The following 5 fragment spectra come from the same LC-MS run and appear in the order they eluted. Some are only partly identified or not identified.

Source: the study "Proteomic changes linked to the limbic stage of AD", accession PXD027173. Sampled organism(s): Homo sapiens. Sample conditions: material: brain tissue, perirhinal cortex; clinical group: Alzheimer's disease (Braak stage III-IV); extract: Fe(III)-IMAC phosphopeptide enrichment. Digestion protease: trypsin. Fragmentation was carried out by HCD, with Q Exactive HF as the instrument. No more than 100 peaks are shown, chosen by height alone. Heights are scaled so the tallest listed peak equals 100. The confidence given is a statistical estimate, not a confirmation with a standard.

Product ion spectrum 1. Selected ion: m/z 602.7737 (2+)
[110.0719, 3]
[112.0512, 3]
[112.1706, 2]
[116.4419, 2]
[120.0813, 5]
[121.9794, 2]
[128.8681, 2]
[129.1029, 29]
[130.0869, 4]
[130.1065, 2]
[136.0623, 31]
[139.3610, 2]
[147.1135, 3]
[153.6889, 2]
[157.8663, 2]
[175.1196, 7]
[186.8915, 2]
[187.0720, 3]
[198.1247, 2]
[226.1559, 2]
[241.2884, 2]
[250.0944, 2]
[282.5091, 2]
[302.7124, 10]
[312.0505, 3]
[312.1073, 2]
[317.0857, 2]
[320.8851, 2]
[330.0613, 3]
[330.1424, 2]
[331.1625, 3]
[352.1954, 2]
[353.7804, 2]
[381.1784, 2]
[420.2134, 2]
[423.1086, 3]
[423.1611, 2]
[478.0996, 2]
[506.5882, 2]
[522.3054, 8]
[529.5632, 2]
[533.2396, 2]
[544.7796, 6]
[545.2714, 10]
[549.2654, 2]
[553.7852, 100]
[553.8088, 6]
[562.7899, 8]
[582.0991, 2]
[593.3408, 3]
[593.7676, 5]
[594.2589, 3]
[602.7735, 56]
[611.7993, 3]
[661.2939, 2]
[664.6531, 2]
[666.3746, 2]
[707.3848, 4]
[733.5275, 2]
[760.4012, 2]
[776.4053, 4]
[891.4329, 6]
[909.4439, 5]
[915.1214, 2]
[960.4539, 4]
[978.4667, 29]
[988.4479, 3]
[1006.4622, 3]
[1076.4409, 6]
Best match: KSDS[Phospho]NASFLR (confidence 90%) / KS[Phospho]DSNASFLR (confidence 5%)
Mass error: +3.6 ppm
Bond coverage: 6 of 9
Protein match: Ankyrin-2 (ANK2, Q01484)
Taxon: Homo sapiens
Peak labels (first sequence): prec-H3PO4(2+) = 553.7852; prec(2+) = 602.7735; y9-H3PO4 = 978.4667; y4 = 522.3054; y1 = 175.1196; y9 = 1076.4409; y8-H3PO4 = 891.4329; prec-H2O(2+) = 593.7676; immonium F = 120.0813; y7-H3PO4 = 776.4053; y6 = 707.3848; y5 = 593.3408; b3 = 331.1625; prec-NH3(2+) = 594.2589; b2-H2O = 198.1247

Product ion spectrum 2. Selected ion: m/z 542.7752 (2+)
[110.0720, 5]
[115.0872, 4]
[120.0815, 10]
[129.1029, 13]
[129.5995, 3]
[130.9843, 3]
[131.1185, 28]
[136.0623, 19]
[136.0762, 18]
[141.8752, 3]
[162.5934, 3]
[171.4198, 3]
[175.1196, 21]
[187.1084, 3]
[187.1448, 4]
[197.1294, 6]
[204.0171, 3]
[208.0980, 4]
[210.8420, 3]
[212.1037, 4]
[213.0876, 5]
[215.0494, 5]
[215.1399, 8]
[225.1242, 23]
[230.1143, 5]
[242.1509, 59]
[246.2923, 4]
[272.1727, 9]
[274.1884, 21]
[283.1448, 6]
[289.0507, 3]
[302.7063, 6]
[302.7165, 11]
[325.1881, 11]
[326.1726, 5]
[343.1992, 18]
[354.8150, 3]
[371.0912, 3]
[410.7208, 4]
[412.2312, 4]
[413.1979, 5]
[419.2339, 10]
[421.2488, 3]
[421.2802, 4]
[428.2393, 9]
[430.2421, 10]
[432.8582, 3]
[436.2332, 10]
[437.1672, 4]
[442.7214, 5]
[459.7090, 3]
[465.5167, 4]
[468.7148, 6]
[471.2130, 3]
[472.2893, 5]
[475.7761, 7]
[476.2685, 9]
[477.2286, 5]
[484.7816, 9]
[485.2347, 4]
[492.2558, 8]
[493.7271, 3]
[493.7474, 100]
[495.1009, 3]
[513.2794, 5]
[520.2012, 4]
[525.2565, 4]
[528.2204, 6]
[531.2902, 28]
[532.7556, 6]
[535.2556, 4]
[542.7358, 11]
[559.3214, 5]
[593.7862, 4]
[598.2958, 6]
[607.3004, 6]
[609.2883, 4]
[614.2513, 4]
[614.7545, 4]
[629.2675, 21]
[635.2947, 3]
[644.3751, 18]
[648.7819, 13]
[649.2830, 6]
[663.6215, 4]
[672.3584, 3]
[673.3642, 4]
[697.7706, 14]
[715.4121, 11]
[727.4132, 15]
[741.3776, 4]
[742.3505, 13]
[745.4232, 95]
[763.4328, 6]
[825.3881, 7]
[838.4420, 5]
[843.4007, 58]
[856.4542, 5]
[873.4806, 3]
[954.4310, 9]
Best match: IQTLTS[Phospho]SVR (confidence 98%)
Mass error: +3.0 ppm
Bond coverage: 6 of 8
Protein match: NADPH--cytochrome P450 reductase (POR, P16435)
Taxon: Homo sapiens
Peak labels: y7-H3PO4 = 745.4232; b2 = 242.1509; y7 = 843.4007; y5-H3PO4 = 531.2902; b2-NH3 = 225.1242; y1 = 175.1196; y5 = 629.2675; y2 = 274.1884; y6-H3PO4 = 644.3751; b3 = 343.1992; y6 = 742.3505; b3-H2O = 325.1881; y4-H3PO4 = 430.2421; y8-NH3 = 954.4310; internal-TL = 215.1399; y7-H2O = 825.3881; internal-TL-H2O = 197.1294; y4 = 528.2204; internal-QT = 230.1143; y7-H2O(2+) = 413.1979; y8-H2O(2+) = 477.2286; b3-NH3 = 326.1726; internal-QT-H2O = 212.1037; internal-TL-CO = 187.1448; y8-H3PO4 = 873.4806; internal-SV = 187.1084

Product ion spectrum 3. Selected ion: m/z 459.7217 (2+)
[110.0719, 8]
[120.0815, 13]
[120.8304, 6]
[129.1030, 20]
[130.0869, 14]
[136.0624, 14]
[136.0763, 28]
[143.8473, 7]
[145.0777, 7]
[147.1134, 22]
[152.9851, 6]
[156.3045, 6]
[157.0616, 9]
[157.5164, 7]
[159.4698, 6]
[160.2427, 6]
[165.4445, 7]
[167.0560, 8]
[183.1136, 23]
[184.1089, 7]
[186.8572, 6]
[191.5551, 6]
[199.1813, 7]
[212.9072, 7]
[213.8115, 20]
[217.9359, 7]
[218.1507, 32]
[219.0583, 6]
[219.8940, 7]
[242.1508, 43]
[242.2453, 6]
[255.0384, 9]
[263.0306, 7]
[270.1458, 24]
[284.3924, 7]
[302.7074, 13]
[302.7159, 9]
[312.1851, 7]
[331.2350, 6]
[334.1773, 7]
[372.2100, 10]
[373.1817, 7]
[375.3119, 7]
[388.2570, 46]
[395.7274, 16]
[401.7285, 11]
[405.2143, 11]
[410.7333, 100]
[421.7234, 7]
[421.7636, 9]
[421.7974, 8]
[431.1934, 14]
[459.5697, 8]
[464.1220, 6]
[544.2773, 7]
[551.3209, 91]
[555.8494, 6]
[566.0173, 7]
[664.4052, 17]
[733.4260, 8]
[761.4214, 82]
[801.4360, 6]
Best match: SS[Phospho]LYGIAK (confidence 65%) / S[Phospho]SLYGIAK (confidence 30%)
Protein match: DENN domain-containing protein 4C (DENND4C, Q5VZ89)
Taxon: Homo sapiens
Peak labels (first sequence): prec-H3PO4(2+) = 410.7333; y5 = 551.3209; y4 = 388.2570; internal-GIA = 242.1508; y2 = 218.1507; immonium Y = 136.0763; b3-H3PO4 = 270.1458; y1 = 147.1134; y1-H2O = 129.1030; y6 = 664.4052; y1-NH3 = 130.0869; internal-YGIA = 405.2143; b2-H3PO4 = 157.0616; b2 = 255.0384; y7-H3PO4 = 733.4260; internal-LYG = 334.1773; y3 = 331.2350

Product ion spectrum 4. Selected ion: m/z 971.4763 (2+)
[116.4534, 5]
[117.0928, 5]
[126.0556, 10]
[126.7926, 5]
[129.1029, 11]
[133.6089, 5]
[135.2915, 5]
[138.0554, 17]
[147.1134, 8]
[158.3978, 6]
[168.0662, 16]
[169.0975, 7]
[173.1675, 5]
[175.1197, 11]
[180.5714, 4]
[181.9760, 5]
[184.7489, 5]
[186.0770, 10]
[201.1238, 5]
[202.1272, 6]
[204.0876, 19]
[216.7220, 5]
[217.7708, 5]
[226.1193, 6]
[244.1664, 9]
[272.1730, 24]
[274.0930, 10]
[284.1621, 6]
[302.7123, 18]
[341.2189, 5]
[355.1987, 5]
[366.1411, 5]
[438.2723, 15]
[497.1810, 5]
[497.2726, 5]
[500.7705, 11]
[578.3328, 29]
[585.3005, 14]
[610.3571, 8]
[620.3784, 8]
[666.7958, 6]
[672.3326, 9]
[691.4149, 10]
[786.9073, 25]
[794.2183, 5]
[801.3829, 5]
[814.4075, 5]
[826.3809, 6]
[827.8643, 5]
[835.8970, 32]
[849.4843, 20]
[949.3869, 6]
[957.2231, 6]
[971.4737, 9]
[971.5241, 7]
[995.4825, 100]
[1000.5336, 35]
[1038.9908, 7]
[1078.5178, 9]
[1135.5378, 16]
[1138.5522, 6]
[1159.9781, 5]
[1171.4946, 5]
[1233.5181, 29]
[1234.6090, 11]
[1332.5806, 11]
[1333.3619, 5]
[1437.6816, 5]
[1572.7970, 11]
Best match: ASLPAGLVGT[Phospho]PPESPSEPR (confidence 99%)
Mass error: +7.0 ppm
Bond coverage: 10 of 18
Protein match: Paralemmin-3 (PALM3, A6NDB9)
Taxon: Homo sapiens
Peak labels: y9 = 995.4825; y16(2+) = 835.8970; y11 = 1233.5181; y16-H3PO4(2+) = 786.9073; y2 = 272.1730; b10-H3PO4 = 849.4843; y11-H3PO4 = 1135.5378; internal-PAGLV = 438.2723; y5 = 585.3005; b17-H3PO4 = 1572.7970; y1 = 175.1197; y12-H3PO4 = 1234.6090; y12 = 1332.5806; b8-H2O = 691.4149; prec(2+) = 971.4737; a3 = 244.1664; y6 = 672.3326; y10-H3PO4 = 1078.5178; b7 = 610.3571; internal-PA = 169.0975; y12(2+) = 666.7958; internal-PAG = 226.1193; internal-AGLV = 341.2189; y7 = 801.3829; b6 = 497.2726; internal-SL = 201.1238

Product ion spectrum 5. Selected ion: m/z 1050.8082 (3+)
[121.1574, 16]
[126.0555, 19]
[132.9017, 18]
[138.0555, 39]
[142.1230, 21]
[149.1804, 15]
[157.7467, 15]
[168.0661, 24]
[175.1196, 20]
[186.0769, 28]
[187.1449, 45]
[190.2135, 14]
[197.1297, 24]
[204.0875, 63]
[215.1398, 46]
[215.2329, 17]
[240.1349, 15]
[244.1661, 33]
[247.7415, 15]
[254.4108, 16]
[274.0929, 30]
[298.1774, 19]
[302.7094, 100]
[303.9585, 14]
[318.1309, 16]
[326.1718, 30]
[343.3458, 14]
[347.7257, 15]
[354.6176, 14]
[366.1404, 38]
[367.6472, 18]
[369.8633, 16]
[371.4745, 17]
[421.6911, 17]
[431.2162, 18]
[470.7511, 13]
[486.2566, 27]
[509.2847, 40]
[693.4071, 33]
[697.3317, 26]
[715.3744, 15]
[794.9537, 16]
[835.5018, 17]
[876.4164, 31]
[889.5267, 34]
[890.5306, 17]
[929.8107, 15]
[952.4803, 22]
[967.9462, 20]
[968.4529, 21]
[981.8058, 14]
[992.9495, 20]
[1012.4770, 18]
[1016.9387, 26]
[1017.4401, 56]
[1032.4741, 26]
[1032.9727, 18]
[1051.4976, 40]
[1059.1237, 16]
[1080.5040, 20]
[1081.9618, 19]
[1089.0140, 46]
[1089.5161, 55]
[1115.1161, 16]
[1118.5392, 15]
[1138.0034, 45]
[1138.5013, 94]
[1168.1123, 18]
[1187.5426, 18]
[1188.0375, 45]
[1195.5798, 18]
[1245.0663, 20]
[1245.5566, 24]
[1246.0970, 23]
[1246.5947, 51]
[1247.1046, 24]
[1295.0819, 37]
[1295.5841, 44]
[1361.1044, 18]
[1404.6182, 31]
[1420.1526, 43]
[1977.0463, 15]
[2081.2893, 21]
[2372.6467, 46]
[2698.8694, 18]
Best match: LTESMTNVLEGDSMDQDVES[Phospho]PVAIHQPK (confidence 85%) / anything else (confidence 15%)
Mass error: +3.0 ppm
Bond coverage: 10 of 27
Protein match: G protein-activated inward rectifier potassium channel 2 (KCNJ6, P48051)
Taxon: Homo sapiens
Peak labels: y20(2+) iso1 = 1138.5013; y18(2+) iso1 = 1017.4401; y20-H3PO4(2+) iso1 = 1089.5161; y23-H3PO4(2+) iso1 = 1246.5947; y20-H3PO4(2+) = 1089.0140; b2 = 215.1398; a2 = 187.1449; y20(2+) = 1138.0034; y21(2+) iso1 = 1188.0375; y23(2+) iso1 = 1295.5841; y4 = 509.2847; y23(2+) = 1295.0819; y8 = 889.5267; y6 = 693.4071; y2 = 244.1661; b8 = 876.4164; b3-H2O = 326.1718; y18(2+) = 1016.9387; y19-H3PO4(2+) = 1032.4741; y23-H3PO4(2+) iso2 = 1247.1046; b2-H2O = 197.1297; y23-H3PO4(2+) = 1246.0970; y18-H3PO4(2+) iso1 = 968.4529; y18-H3PO4(2+) = 967.9462; y21(2+) = 1187.5426; y19-H3PO4(2+) iso1 = 1032.9727; y22-H3PO4(2+) = 1195.5798; b4 = 431.2162; y8 iso1 = 890.5306; internal-TES = 318.1309; y13-H3PO4(2+) = 715.3744; b10 = 1118.5392